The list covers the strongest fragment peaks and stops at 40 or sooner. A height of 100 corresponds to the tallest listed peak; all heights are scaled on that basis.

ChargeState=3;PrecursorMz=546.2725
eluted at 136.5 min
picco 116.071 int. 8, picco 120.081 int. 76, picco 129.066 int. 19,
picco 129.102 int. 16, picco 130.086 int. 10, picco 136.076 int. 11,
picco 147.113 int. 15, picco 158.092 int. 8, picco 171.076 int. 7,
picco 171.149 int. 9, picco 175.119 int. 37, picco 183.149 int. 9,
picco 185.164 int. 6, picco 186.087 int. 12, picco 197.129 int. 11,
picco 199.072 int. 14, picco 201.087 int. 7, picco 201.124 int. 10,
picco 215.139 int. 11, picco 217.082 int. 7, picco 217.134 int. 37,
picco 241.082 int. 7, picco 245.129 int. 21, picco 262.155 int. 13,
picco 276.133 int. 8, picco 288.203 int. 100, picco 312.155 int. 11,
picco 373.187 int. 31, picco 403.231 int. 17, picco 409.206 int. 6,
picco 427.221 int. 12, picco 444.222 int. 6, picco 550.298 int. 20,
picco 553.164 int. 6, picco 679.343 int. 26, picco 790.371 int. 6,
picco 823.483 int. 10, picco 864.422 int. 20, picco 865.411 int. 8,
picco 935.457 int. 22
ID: ESLPFQAGQEFDLR
Confidence in the match: 0.99
PTMs: none | Chemical formula: C73H109N19O24 | Precursor error: +3.9 ppm | Intensity explained: 76% | Organism: Caenorhabditis elegans | Observed mass: 1635.796 Da | Residues the ladder does not order: E1-S2, L3-P4, F5-Q6, G8-Q9
Fragment matches: y1 175.119, y2 288.203, y3 403.231, y4 550.298, y5 679.343, y7 864.422, y8 935.457, b2 217.082, b4 427.221, y1-NH3 158.092, y6-NH3 790.371, b2-H2O 199.072, b3-H2O 312.155, b4-H2O 409.206, AG internal 129.066, GQ internal 186.087, SL internal 201.124, PF-CO internal 217.134, PF internal 245.129, FQ internal 276.133, PFQ internal 373.187, PFQA internal 444.222, imm. F 120.081

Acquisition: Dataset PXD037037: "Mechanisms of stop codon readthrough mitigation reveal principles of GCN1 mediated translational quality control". Organisms in this study: Caenorhabditis elegans and Homo sapiens. Digested with trypsin. MS instrument: Q Exactive HF | fragmentation: HCD.